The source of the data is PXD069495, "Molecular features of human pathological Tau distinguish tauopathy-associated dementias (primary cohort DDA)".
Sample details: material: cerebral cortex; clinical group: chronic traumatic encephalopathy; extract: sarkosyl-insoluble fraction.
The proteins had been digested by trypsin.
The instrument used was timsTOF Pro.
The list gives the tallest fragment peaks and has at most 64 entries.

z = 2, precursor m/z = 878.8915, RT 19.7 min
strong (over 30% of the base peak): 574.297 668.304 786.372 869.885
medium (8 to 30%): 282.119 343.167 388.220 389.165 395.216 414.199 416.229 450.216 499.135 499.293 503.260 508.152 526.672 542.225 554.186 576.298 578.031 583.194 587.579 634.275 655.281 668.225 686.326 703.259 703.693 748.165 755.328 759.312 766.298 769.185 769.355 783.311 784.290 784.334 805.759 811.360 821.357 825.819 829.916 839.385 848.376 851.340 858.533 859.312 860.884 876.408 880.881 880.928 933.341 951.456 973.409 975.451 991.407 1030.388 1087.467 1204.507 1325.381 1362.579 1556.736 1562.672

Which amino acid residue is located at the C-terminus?
R, that is, arginine.

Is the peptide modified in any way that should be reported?
No modification to report.

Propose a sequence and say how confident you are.
1. HGSLSADDSTPDASPGSR (99%)

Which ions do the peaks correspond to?
mz,ion
416.229,y4
503.260,y5
574.297,y6
786.372,y8
1204.507,y12
1362.579,y14
1562.672,y16
282.119,b3
668.304,b7
783.311,b8
769.355,y8-NH3
755.328,a8
869.885,p-H2O²⁺

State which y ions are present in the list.
y4, y5, y6, y8, y12, y14 and y16.

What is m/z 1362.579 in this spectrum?
The peak at m/z 1362.579 is assigned to y14, which represents the last 14 residues (SADDSTPDASPGSR), charge 1+.

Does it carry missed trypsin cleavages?
Zero.

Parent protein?
C2 calcium-dependent domain-containing protein 4C (C2CD4C, Q8TF44), residues 260 to 277.